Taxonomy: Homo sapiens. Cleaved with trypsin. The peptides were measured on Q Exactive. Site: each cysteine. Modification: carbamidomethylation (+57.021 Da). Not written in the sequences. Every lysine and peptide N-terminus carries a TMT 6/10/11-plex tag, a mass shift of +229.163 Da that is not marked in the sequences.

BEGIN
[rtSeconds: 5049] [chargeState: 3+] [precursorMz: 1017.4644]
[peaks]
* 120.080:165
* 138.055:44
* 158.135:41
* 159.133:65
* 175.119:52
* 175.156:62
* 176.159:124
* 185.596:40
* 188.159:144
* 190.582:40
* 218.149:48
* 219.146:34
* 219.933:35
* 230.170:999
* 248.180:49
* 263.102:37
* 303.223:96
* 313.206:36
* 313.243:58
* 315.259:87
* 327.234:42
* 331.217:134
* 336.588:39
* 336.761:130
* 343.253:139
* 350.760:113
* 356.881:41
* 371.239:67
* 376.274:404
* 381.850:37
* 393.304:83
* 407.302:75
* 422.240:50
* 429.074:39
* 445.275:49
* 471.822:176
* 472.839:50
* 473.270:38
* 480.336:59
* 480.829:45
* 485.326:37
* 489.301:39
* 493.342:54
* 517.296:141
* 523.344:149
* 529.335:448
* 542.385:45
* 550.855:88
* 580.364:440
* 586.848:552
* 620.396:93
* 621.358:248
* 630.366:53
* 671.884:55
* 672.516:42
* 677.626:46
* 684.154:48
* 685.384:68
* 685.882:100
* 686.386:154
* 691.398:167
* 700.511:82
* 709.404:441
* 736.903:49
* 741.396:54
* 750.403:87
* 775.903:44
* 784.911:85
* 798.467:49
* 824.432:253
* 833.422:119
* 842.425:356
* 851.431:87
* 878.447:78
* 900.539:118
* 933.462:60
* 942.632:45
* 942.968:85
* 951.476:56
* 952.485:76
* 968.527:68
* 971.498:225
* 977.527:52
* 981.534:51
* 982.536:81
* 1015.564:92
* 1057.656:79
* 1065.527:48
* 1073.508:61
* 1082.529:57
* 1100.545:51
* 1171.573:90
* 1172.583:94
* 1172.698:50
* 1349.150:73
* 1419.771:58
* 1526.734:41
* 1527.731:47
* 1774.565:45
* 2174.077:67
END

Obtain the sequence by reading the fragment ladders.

The precursor sits at m/z 1017.4644 with charge 3+, so the neutral mass is 3049.371 Da.

The y series is read from the C-terminus and starts from water plus a proton (19.018):
y1 376.274: +357.256 = K(+229.16)
y2 523.344: +147.070 = F
y3 580.364: +57.020 = G
y4 709.404: +129.040 = E
y5 824.432: +115.028 = D
y6 971.498: +147.066 = F
y7 1100.545: +129.047 = E
y8 1171.573: +71.028 = A
Intact peptide (MH+) less the final y ion: 1878.81 = a gap of unknown composition

b ions in order from the N-terminus, measured from a proton (1.007):
b1 343.253: +342.246 = L/I with the terminal +229.16
b2 700.511: +357.258 = K(+229.16)
b4 942.632: +242.121 = a gap (could be E + L/I, or N + Q, in either order)
b5 1057.656: +115.024 = D
b6 1172.698: +115.042 = D

From b 1172.698, y 1171.573 and the neutral mass: 707.11 = a gap of unknown composition

Sequence with mass gaps: LK[242.121 Da]DD[707.11 Da]AEFDEGFK. I and L are not distinguished.

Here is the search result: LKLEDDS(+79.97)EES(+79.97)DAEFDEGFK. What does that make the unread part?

242.121: LE, 242.127 by calculation
707.11: S(+79.97)EES(+79.97)D, 707.109 by calculation
The peptide's calculated mass is 3049.370 Da.

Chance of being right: 0.99
Explained peaks:
120.080 Imm-F
230.170 cleaved tag
263.102 internal-FD
315.259 a1
343.253 b1
350.760 b2^2+
376.274 y1
407.302 b3^2+
471.822 b4^2+
523.344 y2
529.335 b5^2+
580.364 y3
586.848 b6^2+
621.358 b7-H3PO4^2+
672.516 a2
685.882 b8-H3PO4^2+
686.386 b8-H3PO4^2+ M+1
691.398 y4-H2O
700.511 b2
709.404 y4
750.403 b9-H3PO4^2+
824.432 y5
942.632 b4
971.498 y6
1057.656 b5
1082.529 y7-H2O
1100.545 y7
1171.573 y8
1172.583 y8 M+1
1172.698 b6